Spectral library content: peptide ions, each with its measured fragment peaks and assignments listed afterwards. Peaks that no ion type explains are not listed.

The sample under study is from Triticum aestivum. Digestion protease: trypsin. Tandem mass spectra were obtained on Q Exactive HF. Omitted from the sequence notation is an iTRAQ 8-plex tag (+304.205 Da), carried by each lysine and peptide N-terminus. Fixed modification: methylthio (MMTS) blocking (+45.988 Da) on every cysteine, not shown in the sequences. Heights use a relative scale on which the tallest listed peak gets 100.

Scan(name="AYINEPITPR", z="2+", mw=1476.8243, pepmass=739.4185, peak_mz=np.array([112.087, 136.075, 158.092, 175.118, 255.144, 272.171, 305.209, 312.190, 356.191, 376.246, 511.313, 539.307, 583.355, 624.396, 652.389, 712.395, 766.432, 809.416, 826.439, 867.482, 895.478, 939.525, 1102.583]), relInt=np.array([9, 12, 10, 26, 37, 30, 19, 12, 11, 89, 13, 42, 100, 8, 21, 9, 14, 8, 35, 8, 29, 24, 64]), ion=["Imm-R-NH3", "Imm-Y", "y1-NH3", "y1", "y2-NH3", "y2", "whole tag", "internal PIT", "y3-NH3", "b1", "a2", "b2", "y5", "a3", "b3", "y6", "b4", "y7-NH3", "y7", "a5", "b5", "y8", "y9"])
Assignment confidence: firm

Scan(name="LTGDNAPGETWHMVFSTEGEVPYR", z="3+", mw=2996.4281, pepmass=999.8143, peak_mz=np.array([110.071, 136.075, 159.091, 175.118, 269.105, 284.123, 418.209, 418.293, 435.233, 534.302, 691.388, 720.366, 792.389, 805.430, 848.476, 857.906, 876.467, 1037.483, 1061.485, 1159.581, 1184.556, 1242.622, 1260.622, 1283.621, 1414.661, 1446.703, 1551.716]), relInt=np.array([100, 10, 62, 26, 11, 13, 20, 39, 29, 25, 25, 17, 14, 21, 13, 19, 80, 37, 11, 22, 54, 11, 25, 49, 45, 20, 15]), ion=["Imm-H", "Imm-Y", "Imm-W", "y1", "internal HM", "internal PGE", "y3-NH3", "b1", "y3", "y4", "b4", "y6", "b12++", "b5", "a6", "b13++", "b6", "y9", "y18++", "b9", "y10", "b10-H2O", "b10", "y11", "y12", "b11", "y13"])
Assignment confidence: firm